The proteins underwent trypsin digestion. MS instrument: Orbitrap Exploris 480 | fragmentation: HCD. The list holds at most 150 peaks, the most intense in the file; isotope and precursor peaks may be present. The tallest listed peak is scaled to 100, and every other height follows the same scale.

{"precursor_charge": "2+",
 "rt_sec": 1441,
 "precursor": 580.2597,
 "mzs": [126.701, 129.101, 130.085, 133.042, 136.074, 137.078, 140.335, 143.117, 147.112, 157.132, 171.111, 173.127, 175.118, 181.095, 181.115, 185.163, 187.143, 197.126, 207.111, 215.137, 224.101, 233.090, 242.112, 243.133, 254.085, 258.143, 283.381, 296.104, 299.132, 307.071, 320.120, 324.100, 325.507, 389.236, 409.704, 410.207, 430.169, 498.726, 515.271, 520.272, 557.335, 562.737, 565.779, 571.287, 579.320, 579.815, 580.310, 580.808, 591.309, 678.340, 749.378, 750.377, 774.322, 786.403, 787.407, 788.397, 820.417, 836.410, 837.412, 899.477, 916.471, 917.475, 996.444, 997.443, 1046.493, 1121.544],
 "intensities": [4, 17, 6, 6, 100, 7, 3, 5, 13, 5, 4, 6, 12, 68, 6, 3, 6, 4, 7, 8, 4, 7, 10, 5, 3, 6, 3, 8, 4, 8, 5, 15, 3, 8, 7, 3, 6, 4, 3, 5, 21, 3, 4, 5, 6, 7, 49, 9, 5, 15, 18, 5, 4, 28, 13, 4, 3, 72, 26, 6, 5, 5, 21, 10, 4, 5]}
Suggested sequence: YC(cam)SASAMLEK 0.99
Chemical formula: C48H78N12O17S2; Theoretical neutral mass: 1158.5049 Da; Mass error: -0.1 ppm; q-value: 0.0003; Neutral mass: 1158.505 Da; Residues the ladder does not order: L8-E9
Peak labels:
- 147.112: y1
- 389.236: y3
- 520.272: y4
- 591.309: y5
- 678.340: y6
- 749.378: y7
- 836.410: y8
- 996.444: y9
- 498.726: y9++
- 324.100: b2
- 129.101: y1-H2O
- 130.085: y1-NH3
- 258.143: y2-H2O
- 409.704: y8-H2O++
- 296.104: a2
- 215.137: internal LE-CO
- 243.133: internal LE
- 133.042: imm C(cam)
- 136.074: imm Y
- 137.078: imm Y M+1
- 410.207: y8-H2O++ M+1
- 750.377: y7 M+1
- 837.412: y8 M+1
- 997.443: y9 M+1